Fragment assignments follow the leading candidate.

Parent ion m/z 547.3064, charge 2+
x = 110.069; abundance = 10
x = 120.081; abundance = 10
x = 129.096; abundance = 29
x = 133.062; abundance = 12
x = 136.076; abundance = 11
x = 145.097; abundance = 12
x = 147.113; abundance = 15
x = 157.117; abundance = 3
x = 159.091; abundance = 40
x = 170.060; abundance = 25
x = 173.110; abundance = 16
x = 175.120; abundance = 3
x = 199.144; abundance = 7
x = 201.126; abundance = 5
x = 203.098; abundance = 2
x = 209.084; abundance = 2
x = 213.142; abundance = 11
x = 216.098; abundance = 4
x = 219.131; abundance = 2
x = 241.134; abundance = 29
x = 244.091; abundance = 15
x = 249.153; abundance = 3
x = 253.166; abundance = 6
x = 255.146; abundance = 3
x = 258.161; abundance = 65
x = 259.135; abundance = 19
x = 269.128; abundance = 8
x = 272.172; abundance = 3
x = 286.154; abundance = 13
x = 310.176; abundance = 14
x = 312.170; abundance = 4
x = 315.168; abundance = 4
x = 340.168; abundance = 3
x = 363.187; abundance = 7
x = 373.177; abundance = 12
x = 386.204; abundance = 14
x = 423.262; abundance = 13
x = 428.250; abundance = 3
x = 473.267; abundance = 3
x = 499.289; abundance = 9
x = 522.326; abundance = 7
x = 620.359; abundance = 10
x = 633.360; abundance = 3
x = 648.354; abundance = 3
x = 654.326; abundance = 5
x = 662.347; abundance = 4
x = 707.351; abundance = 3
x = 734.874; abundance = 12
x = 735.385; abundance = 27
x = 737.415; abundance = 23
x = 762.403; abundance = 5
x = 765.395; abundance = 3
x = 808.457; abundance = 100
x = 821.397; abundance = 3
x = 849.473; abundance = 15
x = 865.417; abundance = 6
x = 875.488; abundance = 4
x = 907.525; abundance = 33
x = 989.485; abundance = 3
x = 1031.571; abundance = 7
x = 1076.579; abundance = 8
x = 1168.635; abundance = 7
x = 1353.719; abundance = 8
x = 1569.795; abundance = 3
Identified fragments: 808.457 is y7, 258.161 is a2, 159.091 is immonium W, 907.525 is y8, 737.415 is y6, 147.113 is y1, 310.176 is y2, 386.204 is int. VASQ, 423.262 is y3, 286.154 is b2, 136.076 is immonium Y, 522.326 is y4, 654.326 is b6-NH3, 315.168 is int. SQV, 216.098 is int. SQ, 428.250 is int. SQVL, 633.360 is y5-NH3
Potential peptides:
#1 WVASQVLYK (99%)
Mods: none; Monoisotopic mass: 1092.5968 Da; Explained intensity: 48%; Neutral mass: 1092.598 Da

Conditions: The protein sample was treated with trypsin for digestion.